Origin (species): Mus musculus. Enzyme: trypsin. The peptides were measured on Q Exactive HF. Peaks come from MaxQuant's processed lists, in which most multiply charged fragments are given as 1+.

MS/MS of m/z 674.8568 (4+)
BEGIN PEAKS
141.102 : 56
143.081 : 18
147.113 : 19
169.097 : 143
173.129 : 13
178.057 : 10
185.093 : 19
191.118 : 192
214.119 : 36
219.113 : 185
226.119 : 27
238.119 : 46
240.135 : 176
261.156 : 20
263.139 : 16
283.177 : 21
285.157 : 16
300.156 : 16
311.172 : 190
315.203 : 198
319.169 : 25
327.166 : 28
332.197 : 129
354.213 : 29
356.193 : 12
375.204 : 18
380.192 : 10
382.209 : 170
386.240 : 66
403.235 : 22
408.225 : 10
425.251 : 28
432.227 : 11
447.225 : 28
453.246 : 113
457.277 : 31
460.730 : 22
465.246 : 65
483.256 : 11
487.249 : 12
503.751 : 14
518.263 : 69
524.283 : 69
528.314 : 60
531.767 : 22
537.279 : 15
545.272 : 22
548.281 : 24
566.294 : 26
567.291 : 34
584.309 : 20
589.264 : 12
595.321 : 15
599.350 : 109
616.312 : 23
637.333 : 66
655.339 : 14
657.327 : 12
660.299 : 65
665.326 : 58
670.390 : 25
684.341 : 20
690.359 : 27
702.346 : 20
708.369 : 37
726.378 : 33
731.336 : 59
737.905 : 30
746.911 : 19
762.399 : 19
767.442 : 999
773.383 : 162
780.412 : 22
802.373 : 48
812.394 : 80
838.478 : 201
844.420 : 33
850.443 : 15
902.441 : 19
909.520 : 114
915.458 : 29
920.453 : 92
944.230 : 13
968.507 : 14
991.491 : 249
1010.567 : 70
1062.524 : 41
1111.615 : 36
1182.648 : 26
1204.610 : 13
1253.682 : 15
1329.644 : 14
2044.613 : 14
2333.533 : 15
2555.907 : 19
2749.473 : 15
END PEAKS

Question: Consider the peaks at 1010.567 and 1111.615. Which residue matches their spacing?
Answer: For a gap of 101.048, the match is threonine (T), with residue mass 101.048.

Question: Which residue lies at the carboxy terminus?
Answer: Lysine, written K.

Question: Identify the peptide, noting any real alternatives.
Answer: AFLADPSAFAAAAPAAAATTAAPAAAAAPAK [99%]

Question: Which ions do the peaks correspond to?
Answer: AP-28 internal 141.102 | AA internal 143.081 | y1 147.113 | AP internal 169.097 | PS internal 185.093 | a2 191.118 | AAA internal 214.119 | b2 219.113 | AAP internal 240.135 | AAAA internal 285.157 | LAD internal 300.156 | AAAP internal 311.172 | y3 315.203 | b3 332.197 | PAAAA internal 382.209 | y4 386.240 | b4 403.235 | FLAD internal 447.225 | PAAAAA internal 453.246 | y5 457.277 | PAAAAT internal 483.256 | b5 518.263 | y6 528.314 | PSAFAA internal 545.272 | y7 599.350 | y8 670.390 | b7-18 684.341 | b7 702.346 | y18-18(2+) 737.905 | y18(2+) 746.911 | y9 767.442 | b8 773.383 | y10 838.478 | b9-18 902.441 | y11 909.520 | b9 920.453 | b10 991.491 | y12 1010.567 | b11 1062.524 | y13 1111.615 | y14 1182.648 | b13 1204.610 | y15 1253.682

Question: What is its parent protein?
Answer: Large ribosomal subunit protein uL10 (Rplp0, P14869), residues 267 to 297.

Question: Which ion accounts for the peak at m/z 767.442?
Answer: m/z 767.442 is y9: the last 9 residues (PAAAAAPAK), charge 1+.

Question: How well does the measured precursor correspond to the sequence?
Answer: Calculated m/z 674.8565 implies an error of +0.4 ppm.

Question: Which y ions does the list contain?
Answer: y1, y3, y4, y5, y6, y7, y8, y9, y10, y11, y12, y13, y14, y15 and y18.